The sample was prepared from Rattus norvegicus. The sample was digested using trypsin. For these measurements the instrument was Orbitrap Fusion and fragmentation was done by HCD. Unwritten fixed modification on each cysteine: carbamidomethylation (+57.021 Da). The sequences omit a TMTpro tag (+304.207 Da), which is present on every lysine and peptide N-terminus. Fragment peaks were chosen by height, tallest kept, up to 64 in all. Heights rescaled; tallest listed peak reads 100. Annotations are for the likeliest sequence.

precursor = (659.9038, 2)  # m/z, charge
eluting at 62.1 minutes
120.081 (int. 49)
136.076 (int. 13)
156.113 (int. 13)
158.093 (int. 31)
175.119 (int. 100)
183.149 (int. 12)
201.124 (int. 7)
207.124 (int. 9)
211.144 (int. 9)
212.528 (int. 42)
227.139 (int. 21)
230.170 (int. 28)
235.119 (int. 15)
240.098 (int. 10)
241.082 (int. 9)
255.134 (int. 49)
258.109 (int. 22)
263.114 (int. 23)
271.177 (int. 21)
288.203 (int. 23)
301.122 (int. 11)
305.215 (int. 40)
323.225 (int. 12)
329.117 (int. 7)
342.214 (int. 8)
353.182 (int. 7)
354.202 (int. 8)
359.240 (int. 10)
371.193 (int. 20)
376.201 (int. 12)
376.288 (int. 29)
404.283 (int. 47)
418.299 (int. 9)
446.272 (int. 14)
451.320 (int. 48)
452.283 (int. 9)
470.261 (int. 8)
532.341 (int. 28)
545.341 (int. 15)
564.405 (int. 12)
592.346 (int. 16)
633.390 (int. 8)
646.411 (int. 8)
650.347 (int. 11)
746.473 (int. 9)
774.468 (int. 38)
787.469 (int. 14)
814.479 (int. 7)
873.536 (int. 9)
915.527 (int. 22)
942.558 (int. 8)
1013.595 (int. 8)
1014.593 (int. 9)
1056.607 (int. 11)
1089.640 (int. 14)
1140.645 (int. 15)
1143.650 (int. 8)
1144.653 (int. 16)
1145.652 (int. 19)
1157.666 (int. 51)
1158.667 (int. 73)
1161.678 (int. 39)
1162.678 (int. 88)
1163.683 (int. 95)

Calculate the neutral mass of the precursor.
1317.793 Da [(m/z − 1.00728) × 2].

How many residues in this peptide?
A total of 9 residues.

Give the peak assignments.
y1 = 175.12, y2 = 288.20, y3 = 359.24, y4 = 446.27, y5 = 545.34, y7 = 787.47, y8 = 915.53, b1 = 404.28, b2 = 532.34, b4 = 774.47, b5 = 873.54, y1-17 = 158.09, y2-17 = 271.18, y3-17 = 342.21, b6-18 = 942.56, b7-18 = 1013.60, a1 = 376.29, a3 = 633.39, a4 = 746.47, int(QEI-18) = 353.18, int(QEI) = 371.19, int(QEIV) = 470.26, tag ion = 305.22, b7-18 iso1 = 1014.59

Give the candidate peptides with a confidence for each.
{"VQEIVSALR": "99%"}

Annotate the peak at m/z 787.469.
Peak at m/z 787.469, assigned y7: the last 7 residues (EIVSALR), charge 1+.

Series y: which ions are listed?
y1, y2, y3, y4, y5, y7 and y8.

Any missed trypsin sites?
None.